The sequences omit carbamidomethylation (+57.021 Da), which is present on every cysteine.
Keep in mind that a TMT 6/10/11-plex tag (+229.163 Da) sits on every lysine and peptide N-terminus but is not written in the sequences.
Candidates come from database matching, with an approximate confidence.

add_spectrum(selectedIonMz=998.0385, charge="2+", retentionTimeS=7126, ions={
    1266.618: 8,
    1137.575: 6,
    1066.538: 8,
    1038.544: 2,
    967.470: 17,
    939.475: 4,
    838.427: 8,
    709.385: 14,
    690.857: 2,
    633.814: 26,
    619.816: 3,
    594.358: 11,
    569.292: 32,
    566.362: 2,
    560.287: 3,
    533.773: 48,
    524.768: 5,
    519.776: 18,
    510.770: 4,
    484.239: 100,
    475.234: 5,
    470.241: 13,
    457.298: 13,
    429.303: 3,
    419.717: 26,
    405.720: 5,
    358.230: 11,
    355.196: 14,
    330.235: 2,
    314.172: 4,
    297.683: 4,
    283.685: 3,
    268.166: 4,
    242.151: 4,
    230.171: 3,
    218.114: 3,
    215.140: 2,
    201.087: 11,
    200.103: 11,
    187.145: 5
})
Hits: {"QVHDEEVAELLATLQA": "99%"}
Mods: only the fixed ones | Formula: C84[13C]4H144N21[15N]O30 | Calculated mass: 1994.0523 Da | Intensity explained: 43% | Taxon: Mus musculus | Cleavage: one end was not made by the enzyme
Peak assignments: y(2)-H2O 200.103 | y(2)-NH3 201.087 | y(2) 218.114 | intact tag 230.171 | y(3)-NH3 314.172 | a(1) 330.235 | b(1) 358.230 | a(2) 429.303 | b(2) 457.298 | b(8)-H2O++ 560.287 | a(3) 566.362 | b(8)++ 569.292 | b(3) 594.358 | b(9)++ 633.814 | b(4) 709.385 | b(5) 838.427 | a(6) 939.475 | b(6) 967.470 | a(7) 1038.544 | b(7) 1066.538 | b(8) 1137.575 | b(9) 1266.618

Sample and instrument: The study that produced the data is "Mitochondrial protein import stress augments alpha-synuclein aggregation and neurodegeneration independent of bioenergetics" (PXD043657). The sample was prepared from Mus musculus. Sample details: material: spinal cord, Triton X-100 insoluble fraction; extract: 0.5% Triton X-100 insoluble fraction. The digesting enzyme was trypsin. Data were collected on Orbitrap Fusion Lumos.